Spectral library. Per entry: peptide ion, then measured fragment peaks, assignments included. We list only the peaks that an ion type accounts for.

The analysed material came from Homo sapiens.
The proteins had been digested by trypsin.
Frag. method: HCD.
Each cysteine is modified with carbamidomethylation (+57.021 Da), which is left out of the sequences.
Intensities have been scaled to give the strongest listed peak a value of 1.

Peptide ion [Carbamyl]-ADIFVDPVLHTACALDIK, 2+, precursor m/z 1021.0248
120.081 Th, 0.05 = imm(F)
129.102 Th, 0.06 = y1-H2O
130.086 Th, 0.08 = y1-NH3
147.113 Th, 0.13 = y1
169.134 Th, 0.05 = int(PV-CO)
197.129 Th, 0.04 = int(PV)
201.124 Th, 0.06 = int(DI-CO)
229.118 Th, 0.04 = int(DI)
230.077 Th, 0.26 = b2
233.166 Th, 0.03 = int(IF-CO)
242.187 Th, 0.04 = y2-H2O
251.151 Th, 0.03 = int(LH)
260.197 Th, 0.19 = y2
261.160 Th, 0.04 = int(IF)
300.156 Th, 0.07 = int(ALD)
310.212 Th, 0.05 = int(PVL)
312.155 Th, 0.06 = int(VDP)
315.166 Th, 0.44 = a3
343.161 Th, 1.00 = b3
362.171 Th, 0.09 = int(FVD)
375.224 Th, 0.08 = y3
376.188 Th, 0.03 = int(DIF)
425.240 Th, 0.03 = int(DPVL)
447.270 Th, 0.05 = int(PVLH)
460.187 Th, 0.05 = int(CALD)
490.229 Th, 0.28 = b4
548.320 Th, 0.04 = int(PVLHT)
562.296 Th, 0.06 = y10-H2O++
589.299 Th, 0.04 = b5
619.356 Th, 0.04 = int(PVLHTA)
669.365 Th, 0.09 = y12++
669.869 Th, 0.09 = y12++ isotope
719.377 Th, 0.06 = y6
790.415 Th, 0.11 = y7
891.459 Th, 0.16 = y8
1028.520 Th, 0.24 = y9
1141.603 Th, 0.12 = y10
1240.671 Th, 0.04 = y11
1319.715 Th, 0.04 = y12-H2O
1337.724 Th, 0.34 = y12
1452.753 Th, 0.15 = y13
1551.818 Th, 0.05 = y14
1552.819 Th, 0.05 = y14 isotope
1698.896 Th, 0.06 = y15
1781.853 Th, 0.05 = b16
Confidence: 99%

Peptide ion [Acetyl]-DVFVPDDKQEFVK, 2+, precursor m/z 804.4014
130.086 Th, 0.07 = y1-NH3
147.113 Th, 0.15 = y1
169.133 Th, 0.05 = int(VP-CO)
185.092 Th, 0.04 = int(PD-CO)
197.128 Th, 0.03 = int(VP)
213.087 Th, 0.09 = int(PD)
219.149 Th, 0.10 = int(VF-CO)
229.118 Th, 0.36 = a2
239.102 Th, 1.00 = b2-H2O
244.129 Th, 0.05 = int(DK)
246.181 Th, 0.03 = y2
247.144 Th, 0.04 = int(VF)
257.113 Th, 0.48 = b2
258.107 Th, 0.03 = int(QE)
328.114 Th, 0.08 = int(PDD)
386.170 Th, 0.13 = b3-H2O
404.181 Th, 0.07 = b3
456.209 Th, 0.10 = int(PDDK)
522.292 Th, 0.05 = y4
553.279 Th, 0.18 = y9++
584.267 Th, 0.11 = int(PDDKQ)
650.350 Th, 0.08 = y5
713.310 Th, 0.16 = int(PDDKQE)
778.446 Th, 0.08 = y6
893.472 Th, 0.07 = y7
1008.499 Th, 0.07 = y8
1087.545 Th, 0.03 = y9-H2O
1088.526 Th, 0.03 = y9-NH3
1105.551 Th, 0.64 = y9
1204.624 Th, 0.08 = y10
1351.686 Th, 0.24 = y11
Confidence: 99%

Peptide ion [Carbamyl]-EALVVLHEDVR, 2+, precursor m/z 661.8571
145.061 Th, 0.06 = a1
157.134 Th, 0.04 = int(AL-CO)
173.056 Th, 0.48 = b1
175.119 Th, 0.14 = y1
185.128 Th, 0.05 = int(AL)
244.093 Th, 1.00 = b2
251.151 Th, 0.05 = int(LH)
257.161 Th, 0.04 = y2-NH3
267.109 Th, 0.04 = int(HE)
274.188 Th, 0.84 = y2
284.197 Th, 0.06 = int(ALV)
328.162 Th, 0.10 = y5++
329.182 Th, 0.16 = a3
350.219 Th, 0.04 = int(VLH)
357.177 Th, 0.59 = b3
382.136 Th, 0.09 = int(HED)
384.704 Th, 0.05 = y6++
389.215 Th, 0.07 = y3
434.237 Th, 0.06 = y7++
456.245 Th, 0.28 = b4
483.772 Th, 0.05 = y8++
495.220 Th, 0.06 = int(LHED)
518.257 Th, 0.10 = y4
555.314 Th, 0.06 = b5
638.287 Th, 0.04 = y5-NH3
655.316 Th, 0.35 = y5
768.399 Th, 0.48 = y6
867.468 Th, 0.74 = y7
966.537 Th, 0.49 = y8
1079.622 Th, 0.11 = y9
1150.659 Th, 0.06 = y10
Confidence: 99%

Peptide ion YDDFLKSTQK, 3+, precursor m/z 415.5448
101.071 Th, 0.05 = imm(Q)
120.081 Th, 0.50 = imm(F)
129.102 Th, 0.46 = y1-H2O
130.086 Th, 0.12 = y1-NH3
136.076 Th, 1.00 = imm(Y)
147.113 Th, 0.17 = y1
251.102 Th, 0.04 = a2
258.144 Th, 0.07 = y2-NH3
378.129 Th, 0.08 = int(DDF)
394.125 Th, 0.04 = b3
463.250 Th, 0.12 = y4
541.276 Th, 0.04 = y9++
591.348 Th, 0.11 = y5
704.430 Th, 0.07 = y6
Confidence: 99%